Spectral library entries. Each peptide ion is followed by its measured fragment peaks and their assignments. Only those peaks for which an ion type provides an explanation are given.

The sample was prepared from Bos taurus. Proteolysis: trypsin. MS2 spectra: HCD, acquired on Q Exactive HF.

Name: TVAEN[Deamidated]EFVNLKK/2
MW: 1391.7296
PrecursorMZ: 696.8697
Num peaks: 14
120.080 13 imm. F
129.102 21 y1-H2O+
130.085 6 y1-NH3+
147.113 15 y1+
173.128 100 a2+
201.123 33 b2+
244.165 23 a3+
316.112 7 int. AEN[Deamidated]
596.816 9 y10++
748.477 8 y6+
877.513 7 y7+
992.523 10 y8+
1121.580 11 y9+
1192.616 46 y10+
Assignment confidence: confident, 98%